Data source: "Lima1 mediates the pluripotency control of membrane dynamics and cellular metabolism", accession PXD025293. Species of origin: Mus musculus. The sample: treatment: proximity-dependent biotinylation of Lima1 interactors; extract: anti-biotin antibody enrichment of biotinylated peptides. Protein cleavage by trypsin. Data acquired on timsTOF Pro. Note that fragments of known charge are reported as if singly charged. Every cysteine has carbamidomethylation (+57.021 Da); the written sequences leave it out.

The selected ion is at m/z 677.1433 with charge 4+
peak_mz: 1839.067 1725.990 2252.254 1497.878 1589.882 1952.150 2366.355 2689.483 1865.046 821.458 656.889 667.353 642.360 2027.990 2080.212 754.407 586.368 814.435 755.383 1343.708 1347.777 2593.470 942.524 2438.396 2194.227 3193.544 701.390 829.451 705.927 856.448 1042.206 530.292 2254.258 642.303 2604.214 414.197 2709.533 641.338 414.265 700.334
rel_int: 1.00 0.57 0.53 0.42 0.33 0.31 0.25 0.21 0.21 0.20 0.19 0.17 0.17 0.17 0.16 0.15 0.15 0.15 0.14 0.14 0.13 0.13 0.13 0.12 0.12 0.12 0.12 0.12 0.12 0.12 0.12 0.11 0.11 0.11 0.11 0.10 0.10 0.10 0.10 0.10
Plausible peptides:
1. IGVAIGDQILDLSVIKHLFTGPALSK [90%]
Molecular formula: C125H209N31O35; Calculated monoisotopic mass: 2704.5527 Da; Intensity explained: 43%; Backbone bonds with an ion: 7 of 25; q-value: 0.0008; Source protein: Fumarylacetoacetase (Fah, P35505); Protein positions: 32-57
Interpreted peaks: IGDQ internal 414.197, y13²⁺ 705.927, b8 754.407, y14 1497.878, y16 1725.990, y17 1839.067, y18 1952.150, y19 2080.212, y21 2252.254